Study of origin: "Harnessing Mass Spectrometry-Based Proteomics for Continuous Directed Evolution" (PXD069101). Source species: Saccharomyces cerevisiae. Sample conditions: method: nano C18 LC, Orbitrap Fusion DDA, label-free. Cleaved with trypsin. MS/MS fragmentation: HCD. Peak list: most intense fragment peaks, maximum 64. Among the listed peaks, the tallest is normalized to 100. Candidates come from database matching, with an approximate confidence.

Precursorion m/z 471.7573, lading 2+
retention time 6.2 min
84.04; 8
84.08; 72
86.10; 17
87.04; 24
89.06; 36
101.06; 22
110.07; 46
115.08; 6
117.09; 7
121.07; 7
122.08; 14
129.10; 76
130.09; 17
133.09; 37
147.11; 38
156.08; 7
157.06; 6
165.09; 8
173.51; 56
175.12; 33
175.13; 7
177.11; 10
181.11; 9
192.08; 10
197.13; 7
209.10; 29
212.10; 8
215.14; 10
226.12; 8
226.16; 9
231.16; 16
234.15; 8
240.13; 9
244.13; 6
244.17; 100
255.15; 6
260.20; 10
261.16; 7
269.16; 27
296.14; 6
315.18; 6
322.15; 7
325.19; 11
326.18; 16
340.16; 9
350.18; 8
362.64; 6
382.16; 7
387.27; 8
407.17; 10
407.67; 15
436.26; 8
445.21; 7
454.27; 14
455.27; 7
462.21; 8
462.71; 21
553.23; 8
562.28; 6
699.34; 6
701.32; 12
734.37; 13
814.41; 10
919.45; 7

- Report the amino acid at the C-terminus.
  It is lysine (K).

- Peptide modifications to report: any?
  No reportable modification.

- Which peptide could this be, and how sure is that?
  {"KLNDNNPK": "90%"}

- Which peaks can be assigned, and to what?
  84.08 K-NH3 immonium; 86.10 L/I immonium; 129.10 y1-H2O; 130.09 y1-NH3; 147.11 y1; 226.16 y2-H2O; 244.17 y2; 350.18 b6++; 699.34 b6; 701.32 y6; 814.41 y7